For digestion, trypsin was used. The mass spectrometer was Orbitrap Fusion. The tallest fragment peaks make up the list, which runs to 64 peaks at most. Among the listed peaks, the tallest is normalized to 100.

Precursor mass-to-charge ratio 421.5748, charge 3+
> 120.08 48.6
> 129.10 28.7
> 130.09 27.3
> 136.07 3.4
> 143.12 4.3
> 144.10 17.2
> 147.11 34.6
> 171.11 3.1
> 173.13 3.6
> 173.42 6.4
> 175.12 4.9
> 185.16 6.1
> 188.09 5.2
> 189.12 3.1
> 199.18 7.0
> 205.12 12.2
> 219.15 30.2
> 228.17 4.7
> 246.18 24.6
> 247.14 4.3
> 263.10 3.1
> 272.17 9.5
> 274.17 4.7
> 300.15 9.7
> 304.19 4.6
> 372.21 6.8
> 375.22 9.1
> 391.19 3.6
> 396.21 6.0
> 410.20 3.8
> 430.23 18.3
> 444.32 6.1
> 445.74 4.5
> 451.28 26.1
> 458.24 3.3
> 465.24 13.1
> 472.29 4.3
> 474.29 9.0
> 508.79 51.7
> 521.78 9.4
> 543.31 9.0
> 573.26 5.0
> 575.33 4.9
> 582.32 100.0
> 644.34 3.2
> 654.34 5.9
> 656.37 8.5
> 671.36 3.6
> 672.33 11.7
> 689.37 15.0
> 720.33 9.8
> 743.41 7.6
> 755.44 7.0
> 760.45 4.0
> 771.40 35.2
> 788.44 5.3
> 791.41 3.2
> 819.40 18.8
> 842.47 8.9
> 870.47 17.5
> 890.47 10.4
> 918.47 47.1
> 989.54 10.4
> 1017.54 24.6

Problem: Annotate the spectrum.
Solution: 120.08 immonium F, 129.10 y1-H2O, 130.09 y1-NH3, 147.11 y1, 173.13 y3²⁺, 219.15 a2, 228.17 y2-H2O, 246.18 y2, 247.14 b2, 263.10 FD internal, 410.20 b7²⁺, 444.32 y4, 451.28 y8²⁺, 508.79 y9²⁺, 582.32 y10²⁺, 791.41 a7, 819.40 b7, 890.47 a8, 918.47 b8, 989.54 a9, 1017.54 b9

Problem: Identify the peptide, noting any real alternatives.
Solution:
#1 VFDSVRDVVVK - very strong

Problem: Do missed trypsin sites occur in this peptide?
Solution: 1 skipped, after R6.